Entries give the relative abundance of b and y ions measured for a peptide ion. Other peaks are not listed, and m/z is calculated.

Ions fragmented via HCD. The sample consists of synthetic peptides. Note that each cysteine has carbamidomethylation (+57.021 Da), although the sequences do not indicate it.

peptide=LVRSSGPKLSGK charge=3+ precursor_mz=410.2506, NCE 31
(147.1128, 36) y1
(204.1343, 17) y2
(213.1598, 7) b2
(291.1663, 38) y3
(300.6768, 3) b6²⁺
(315.2027, 20) y6²⁺
(343.7134, 6) y7²⁺
(349.2032, 5) b7²⁺
(369.2609, 6) b3
(387.2294, 3) y8²⁺
(404.2504, 80) y4
(413.2507, 28) b8²⁺
(430.7455, 4) y9²⁺
(456.2929, 7) b4
(469.7927, 36) b9²⁺
(508.7960, 16) y10²⁺
(513.3087, 14) b10²⁺
(532.3453, 22) y5
(541.8195, 31) b11²⁺
(543.3250, 11) b5
(558.3302, 40) y11²⁺
(600.3464, 100) b6
(629.3981, 5) y6
(686.4196, 3) y7
(697.3992, 6) b7
(825.4941, 19) b8

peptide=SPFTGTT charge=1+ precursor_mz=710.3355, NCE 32
(120.0655, 6) y1
(185.0921, 100) b2
(221.1132, 16) y2
(332.1605, 97) b3
(379.1823, 16) y4
(433.2082, 79) b4
(490.2296, 33) b5
(591.2773, 19) b6
(623.3035, 27) y6

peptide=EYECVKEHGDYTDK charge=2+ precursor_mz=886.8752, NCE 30
(147.1128, 44) y1
(262.1397, 72) y2
(293.1132, 47) b2
(363.1874, 61) y3
(422.1558, 22) b3
(526.2507, 89) y4
(546.7515, 8) y9²⁺
(582.1865, 22) b4
(624.2535, 11) b10²⁺
(641.2777, 19) y5
(676.3010, 53) y11²⁺
(681.2549, 14) b5
(698.2991, 75) y6
(740.8223, 47) y12²⁺
(809.3498, 8) b6
(813.8224, 61) b13²⁺
(822.3539, 39) y13²⁺
(835.3581, 83) y7
(938.3924, 25) b7
(964.4007, 72) y8
(1075.4513, 28) b8
(1092.4956, 100) y9
(1191.5641, 42) y10
(1247.4998, 44) b10
(1351.5947, 22) y11
(1410.5631, 14) b11
(1480.6373, 22) y12
(1511.6107, 11) b12

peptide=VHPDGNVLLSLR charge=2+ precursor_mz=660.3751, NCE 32
(175.1190, 3) y1
(237.1346, 81) b2
(375.2350, 2) y3
(488.3191, 2) y4
(542.3115, 10) y10²⁺
(601.4032, 3) y5
(610.8409, 10) y11²⁺
(700.4716, 1) y6
(871.5359, 14) y8
(986.5629, 5) y9
(1083.6157, 100) y10

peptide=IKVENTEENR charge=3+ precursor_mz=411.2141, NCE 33
(175.1190, 34) y1
(242.1863, 21) b2
(289.1619, 58) y2
(341.2547, 7) b3
(381.6725, 2) y6²⁺
(418.2045, 100) y3
(470.2973, 5) b4
(547.2471, 55) y4
(559.7755, 11) y9²⁺
(584.3402, 5) b5
(648.2947, 14) y5
(685.3879, 4) b6
(762.3376, 6) y6
(891.3802, 11) y7
(990.4487, 4) y8

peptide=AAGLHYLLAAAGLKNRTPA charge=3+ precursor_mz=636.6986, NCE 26
(143.0815, 11) b2
(187.1077, 30) y2
(200.1030, 26) b3
(288.1554, 4) y3
(313.1870, 16) b4
(343.7008, 14) y6²⁺
(400.2429, 10) y7²⁺
(420.2423, 4) b8²⁺
(428.7536, 20) y8²⁺
(444.2565, 4) y4
(450.2459, 37) b5
(455.7609, 14) b9²⁺
(464.2722, 21) y9²⁺
(491.2794, 21) b10²⁺
(499.7907, 12) y10²⁺
(526.7980, 7) b11²⁺
(535.3093, 10) y11²⁺
(555.3087, 10) b12²⁺
(558.2994, 32) y5
(591.8513, 20) y12²⁺
(611.8508, 2) b13²⁺
(648.3933, 43) y13²⁺
(686.3944, 35) y6
(726.3933, 9) b7
(729.9250, 95) y14²⁺
(732.9197, 2) b15²⁺
(798.4545, 100) y15²⁺
(810.9703, 4) b16²⁺
(839.4774, 12) b8
(854.9965, 2) y16²⁺
(856.4999, 19) y8
(861.4941, 14) b17²⁺
(883.5072, 23) y17²⁺
(910.5145, 11) b9
(919.0258, 2) y18²⁺
(927.5370, 7) y9
(981.5516, 11) b10
(998.5742, 4) y10
(1052.5887, 6) b11
(1069.6113, 2) y11
(1109.6102, 12) b12
(1222.6942, 4) b13

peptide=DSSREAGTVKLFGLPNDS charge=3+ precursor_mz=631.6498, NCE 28
(106.0499, 10) y1
(203.0663, 13) b2
(221.0768, 22) y2
(335.1198, 5) y3
(402.6778, 2) b8²⁺
(432.1725, 100) y4
(446.1994, 3) b4
(516.2595, 3) b10²⁺
(545.2566, 3) y5
(572.8015, 16) b11²⁺
(575.2420, 5) b5
(602.2780, 2) y6
(646.2791, 12) b6
(674.8464, 17) b13²⁺
(703.3005, 8) b7
(731.3884, 83) b14²⁺
(749.3464, 2) y7
(779.9149, 4) b15²⁺
(802.4255, 1) y15²⁺
(804.3483, 17) b8
(836.9363, 30) b16²⁺
(894.4498, 18) b17²⁺
(903.4166, 76) b9
(990.5255, 2) y9
(1031.5116, 7) b10
(1144.5957, 2) b11

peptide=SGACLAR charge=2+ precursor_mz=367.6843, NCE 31
(145.0608, 52) b2
(175.1190, 31) y1
(216.0979, 9) b3
(246.1561, 27) y2
(260.1390, 19) y4²⁺
(295.6576, 4) y5²⁺
(359.2401, 57) y3
(519.2708, 100) y4
(590.3079, 47) y5
(647.3293, 35) y6

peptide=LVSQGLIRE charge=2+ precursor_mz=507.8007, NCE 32
(148.0604, 3) y1
(213.1598, 18) b2
(300.1918, 2) b3
(304.1616, 5) y2
(358.2085, 1) y6²⁺
(417.2456, 5) y3
(530.3297, 4) y4
(587.3511, 31) y5
(715.4097, 11) y6
(802.4418, 100) y7
(901.5101, 8) y8

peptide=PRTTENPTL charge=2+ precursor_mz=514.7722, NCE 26
(132.1019, 5) y1
(233.1496, 3) y2
(254.1611, 2) b2
(330.2024, 25) y3
(350.1747, 14) b6²⁺
(398.7010, 17) b7²⁺
(444.2453, 3) y4
(449.2249, 29) b8²⁺
(456.2565, 1) b4
(585.2991, 11) b5
(699.3420, 100) b6
(897.4424, 8) b8

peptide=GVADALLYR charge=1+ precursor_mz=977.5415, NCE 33
(157.0972, 3) b2
(175.1190, 26) y1
(228.1343, 3) b3
(338.1823, 7) y2
(343.1612, 9) b4
(414.1983, 16) b5
(451.2664, 5) y3
(527.2824, 16) b6
(564.3504, 4) y4
(635.3875, 100) y5
(640.3665, 6) b7
(750.4145, 3) y6
(803.4298, 1) b8
(821.4516, 1) y7

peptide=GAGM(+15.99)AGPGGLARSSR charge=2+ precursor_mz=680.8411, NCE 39
(129.0659, 31) b2
(175.1190, 94) y1
(186.0873, 100) b3
(262.1510, 24) y2
(333.1227, 19) b4
(349.1830, 41) y3
(373.7170, 4) y7²⁺
(450.7541, 59) y9²⁺
(479.2649, 74) y10²⁺
(505.2841, 4) y4
(506.7533, 3) b12²⁺
(514.7834, 73) y11²⁺
(746.4268, 6) y7
(803.4482, 6) y8
(900.5010, 29) y9
(957.5225, 37) y10
(1028.5596, 14) y11

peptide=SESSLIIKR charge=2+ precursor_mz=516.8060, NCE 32
(175.1190, 14) y1
(217.0819, 41) b2
(303.2139, 10) y2
(304.1139, 8) b3
(321.7367, 6) y5²⁺
(365.2527, 3) y6²⁺
(408.7687, 26) y7²⁺
(416.2980, 23) y3
(473.2900, 8) y8²⁺
(504.2300, 3) b5
(529.3820, 40) y4
(642.4661, 22) y5
(729.4981, 30) y6
(816.5302, 100) y7